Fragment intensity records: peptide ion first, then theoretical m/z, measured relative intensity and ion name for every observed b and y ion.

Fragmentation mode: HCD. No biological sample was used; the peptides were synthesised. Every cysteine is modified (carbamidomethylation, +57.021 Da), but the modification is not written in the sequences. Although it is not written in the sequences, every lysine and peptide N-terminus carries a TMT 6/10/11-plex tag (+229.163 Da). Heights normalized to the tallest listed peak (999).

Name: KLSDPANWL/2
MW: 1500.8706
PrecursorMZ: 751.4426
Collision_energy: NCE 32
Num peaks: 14
318.181 50 y2
432.224 10 y3
451.789 999 b4^2
500.316 50 b5^2
535.834 160 b6^2
587.428 50 b1
592.856 679 b7^2
600.314 60 y5
685.895 180 b8^2
700.512 20 b2
787.544 20 b3
902.571 260 b4
1070.661 50 b6
1184.704 90 b7

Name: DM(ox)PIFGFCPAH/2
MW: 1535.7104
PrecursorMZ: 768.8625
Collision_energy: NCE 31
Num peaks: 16
156.077 999 y1
227.114 80 y2
324.167 669 y3
345.197 90 b1
484.197 150 y4
492.233 80 b2
631.266 20 y5
688.287 40 y6
702.369 130 b4
835.356 50 y7
849.438 90 b5
906.459 120 b6
1045.492 40 y9
1053.528 170 b7
1213.558 250 b8
1381.648 150 b10

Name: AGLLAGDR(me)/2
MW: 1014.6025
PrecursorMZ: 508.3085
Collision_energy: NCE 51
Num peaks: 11
189.135 999 y1
301.207 220 b1
304.162 30 y2
358.229 579 b2
361.183 30 y3
432.220 50 y4
471.313 509 b3
545.304 30 y5
584.397 130 b4
655.434 20 b5
715.410 20 y7

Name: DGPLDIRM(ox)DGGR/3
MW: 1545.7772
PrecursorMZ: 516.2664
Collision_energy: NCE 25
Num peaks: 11
175.119 10 y1
289.162 80 y3
345.197 30 b1
402.219 20 b2
410.708 999 y7^2
498.787 10 b7^2
601.801 30 y11^2
612.355 10 b4
629.819 80 b9^2
686.840 10 b11^2
727.382 669 b5

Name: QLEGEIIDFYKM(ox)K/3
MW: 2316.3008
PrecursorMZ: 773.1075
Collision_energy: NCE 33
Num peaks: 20
120.081 118 imm(F)
358.229 705 b1
376.276 411 y1
440.788 59 y3^2
471.313 294 b2
522.320 118 y4^2
523.311 118 y2
595.854 999 y5^2
600.355 353 b3
653.367 118 y6^2
709.910 59 y7^2
766.452 59 y8^2
786.419 294 b5
859.484 118 y10^2
898.006 176 b11^2
899.504 176 b6
924.005 59 y11^2
980.547 176 y12^2
1012.588 235 b7
1127.615 411 b8

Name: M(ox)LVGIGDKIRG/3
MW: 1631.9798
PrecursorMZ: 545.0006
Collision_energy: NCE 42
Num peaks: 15
345.224 30 y3
351.745 999 y4^2
377.206 60 b1
409.258 30 y5^2
437.769 20 y6^2
490.290 50 b2
494.311 20 y7^2
522.822 70 y8^2
572.356 120 y9^2
628.898 110 y10^2
646.380 50 b4
702.482 60 y4
874.531 40 y6
1044.636 40 y8
1143.705 10 y9

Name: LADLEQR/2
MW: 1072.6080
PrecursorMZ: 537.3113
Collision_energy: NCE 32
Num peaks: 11
175.119 370 y1
303.178 819 y2
343.254 210 b1
414.291 90 b2
529.318 999 b3
545.304 779 y4
642.402 330 b4
660.331 60 y5
731.368 180 y6
771.445 719 b5
899.504 160 b6